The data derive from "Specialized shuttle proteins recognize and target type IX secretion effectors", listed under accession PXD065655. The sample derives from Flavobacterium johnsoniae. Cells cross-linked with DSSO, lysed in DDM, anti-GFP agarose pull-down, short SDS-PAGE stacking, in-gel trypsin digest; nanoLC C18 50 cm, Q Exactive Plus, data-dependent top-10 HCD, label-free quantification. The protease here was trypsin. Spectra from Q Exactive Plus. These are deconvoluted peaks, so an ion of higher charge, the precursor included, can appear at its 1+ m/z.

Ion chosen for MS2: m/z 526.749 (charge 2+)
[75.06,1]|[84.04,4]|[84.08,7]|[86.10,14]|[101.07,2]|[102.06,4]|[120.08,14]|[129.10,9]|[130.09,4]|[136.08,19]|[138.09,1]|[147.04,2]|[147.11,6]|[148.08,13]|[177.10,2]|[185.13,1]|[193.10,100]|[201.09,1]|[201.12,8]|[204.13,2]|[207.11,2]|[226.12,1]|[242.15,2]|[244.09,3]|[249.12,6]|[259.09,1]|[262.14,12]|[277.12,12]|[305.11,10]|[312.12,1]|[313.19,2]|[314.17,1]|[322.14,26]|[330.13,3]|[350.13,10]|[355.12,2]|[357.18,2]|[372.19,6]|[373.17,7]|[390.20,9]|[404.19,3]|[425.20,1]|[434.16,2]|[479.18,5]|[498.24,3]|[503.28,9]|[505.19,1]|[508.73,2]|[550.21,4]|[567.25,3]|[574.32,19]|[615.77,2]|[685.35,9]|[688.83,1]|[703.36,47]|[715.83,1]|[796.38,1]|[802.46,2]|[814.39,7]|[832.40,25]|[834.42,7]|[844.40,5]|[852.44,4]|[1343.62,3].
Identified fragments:
- y1, 147.11
- y2, 262.14
- y3, 390.20
- y4, 503.28
- y5, 574.32
- y6, 703.36
- y7, 832.40
- b2, 350.13
- b3, 479.18
- b4, 550.21
- y1-H2O, 129.10
- y1-NH3, 130.09
- y3-H2O, 372.19
- y3-NH3, 373.17
- y6-H2O, 685.35
- y7-H2O, 814.39
- a1, 193.10
- a2, 322.14
- internal AL, 185.13
- internal EA, 201.09
- internal LQ, 242.15
- internal QD, 244.09
- internal EE, 259.09
- internal EEA-H2O, 312.12
- internal ALQ, 313.19
- internal EAL, 314.17
- internal EEA, 330.13
- internal LQD, 357.18
- imm E-H2O, 84.04
- imm K-NH3, 84.08
- imm L/I, 86.10
- imm Q, 101.07
- imm E, 102.06
- imm Y, 136.08
Top candidate: [Carbamidomethyl]-YEEALQDK - 85%
Chemical formula: C45H69N11O18; Intensity explained: 76%; Bonds covered: 7 of 7; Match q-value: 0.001; Taxon: Flavobacterium johnsoniae; Precursor neutral mass: 1051.483 Da; Residues the ladder does not order: none